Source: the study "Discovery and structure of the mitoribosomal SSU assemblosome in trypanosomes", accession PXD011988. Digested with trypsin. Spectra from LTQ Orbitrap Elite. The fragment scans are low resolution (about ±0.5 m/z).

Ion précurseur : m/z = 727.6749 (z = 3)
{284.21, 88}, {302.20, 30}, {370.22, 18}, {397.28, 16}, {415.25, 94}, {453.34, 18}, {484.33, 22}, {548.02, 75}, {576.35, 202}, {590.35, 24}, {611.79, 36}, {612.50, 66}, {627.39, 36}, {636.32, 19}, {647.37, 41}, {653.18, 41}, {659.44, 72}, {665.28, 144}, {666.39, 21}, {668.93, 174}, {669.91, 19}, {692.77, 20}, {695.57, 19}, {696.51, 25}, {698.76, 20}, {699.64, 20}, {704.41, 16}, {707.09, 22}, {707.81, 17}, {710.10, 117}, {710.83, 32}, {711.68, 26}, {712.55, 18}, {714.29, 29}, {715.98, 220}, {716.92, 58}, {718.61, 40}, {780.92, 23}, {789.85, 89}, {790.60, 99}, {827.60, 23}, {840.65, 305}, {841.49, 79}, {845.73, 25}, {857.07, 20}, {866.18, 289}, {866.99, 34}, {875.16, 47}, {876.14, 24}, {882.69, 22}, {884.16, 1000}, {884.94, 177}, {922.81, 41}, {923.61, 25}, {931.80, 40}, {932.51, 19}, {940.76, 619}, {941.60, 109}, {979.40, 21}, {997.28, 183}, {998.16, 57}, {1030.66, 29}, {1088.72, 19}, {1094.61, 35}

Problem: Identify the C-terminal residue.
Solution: R, arginine.

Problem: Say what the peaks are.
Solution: 590.35 is y4 | 1094.61 is y8 | 576.35 is y9++ | 611.79 is y10++ | 668.93 is y11++ | 789.85 is y13++ | 840.65 is y14++ | 884.16 is y15++ | 940.76 is y16++ | 665.28 is y17+++ | 302.20 is b3 | 415.25 is b4 | 1030.66 is b10 | 979.40 is y7-H2O | 284.21 is b3-H2O | 714.29 is b7-H2O | 997.28 is y7 or y17++

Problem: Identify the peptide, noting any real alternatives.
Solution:
1. STILSTELNAGPDYEHYDR, probability 0.99

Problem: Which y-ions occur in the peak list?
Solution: y4, y8, y9, y10, y11, y13, y14, y15, y16 and y17.

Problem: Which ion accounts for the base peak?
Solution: Peak at m/z 884.16, assigned y15++: the last 15 residues (STELNAGPDYEHYDR), charge 2+.

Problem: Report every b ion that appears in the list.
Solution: b3, b4 and b10.

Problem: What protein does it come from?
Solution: Uncharacterized protein (Tb09.211.0950, Q38E61), residues 151 to 169.